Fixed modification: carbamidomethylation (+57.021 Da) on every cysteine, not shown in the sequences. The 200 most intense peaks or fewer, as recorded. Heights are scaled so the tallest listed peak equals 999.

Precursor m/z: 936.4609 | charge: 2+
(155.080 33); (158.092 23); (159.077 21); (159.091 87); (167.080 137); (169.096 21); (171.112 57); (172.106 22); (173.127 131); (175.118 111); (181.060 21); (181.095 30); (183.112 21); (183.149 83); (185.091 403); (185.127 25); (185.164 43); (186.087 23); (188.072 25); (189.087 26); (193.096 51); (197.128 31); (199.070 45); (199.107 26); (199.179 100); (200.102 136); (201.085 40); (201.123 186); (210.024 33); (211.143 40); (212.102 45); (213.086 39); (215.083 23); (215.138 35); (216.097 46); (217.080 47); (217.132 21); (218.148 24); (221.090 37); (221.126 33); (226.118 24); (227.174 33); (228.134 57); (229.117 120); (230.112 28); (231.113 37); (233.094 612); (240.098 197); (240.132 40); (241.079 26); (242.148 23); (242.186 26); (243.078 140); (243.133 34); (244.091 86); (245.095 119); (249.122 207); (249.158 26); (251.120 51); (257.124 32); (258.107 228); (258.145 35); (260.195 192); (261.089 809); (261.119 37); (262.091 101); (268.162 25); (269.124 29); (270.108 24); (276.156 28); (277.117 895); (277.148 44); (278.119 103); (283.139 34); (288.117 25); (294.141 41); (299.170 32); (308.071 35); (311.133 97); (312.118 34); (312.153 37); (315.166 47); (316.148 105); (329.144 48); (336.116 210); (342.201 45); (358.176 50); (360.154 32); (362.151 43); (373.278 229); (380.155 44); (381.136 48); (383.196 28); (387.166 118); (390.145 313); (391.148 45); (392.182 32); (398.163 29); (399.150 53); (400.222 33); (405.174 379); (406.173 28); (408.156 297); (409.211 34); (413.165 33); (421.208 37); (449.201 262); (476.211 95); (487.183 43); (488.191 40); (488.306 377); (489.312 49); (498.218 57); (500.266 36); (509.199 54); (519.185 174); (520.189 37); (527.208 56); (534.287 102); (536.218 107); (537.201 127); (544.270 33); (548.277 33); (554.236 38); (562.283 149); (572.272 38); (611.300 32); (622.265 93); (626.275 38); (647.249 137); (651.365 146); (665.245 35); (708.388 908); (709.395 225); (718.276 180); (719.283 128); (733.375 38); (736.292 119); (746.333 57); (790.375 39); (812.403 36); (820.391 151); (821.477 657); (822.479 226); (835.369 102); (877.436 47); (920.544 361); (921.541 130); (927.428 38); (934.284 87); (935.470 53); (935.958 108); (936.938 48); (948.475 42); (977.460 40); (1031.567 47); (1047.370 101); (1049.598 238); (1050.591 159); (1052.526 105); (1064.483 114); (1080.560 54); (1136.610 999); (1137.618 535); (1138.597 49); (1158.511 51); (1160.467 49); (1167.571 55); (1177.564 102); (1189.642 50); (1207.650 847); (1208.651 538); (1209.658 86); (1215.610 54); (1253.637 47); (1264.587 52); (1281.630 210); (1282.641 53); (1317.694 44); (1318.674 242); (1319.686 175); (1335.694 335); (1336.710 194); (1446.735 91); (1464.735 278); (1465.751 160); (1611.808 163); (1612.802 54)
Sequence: unknown
Observed mass: 1870.907 Da

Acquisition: The digesting enzyme was trypsin. Recorded on Q Exactive.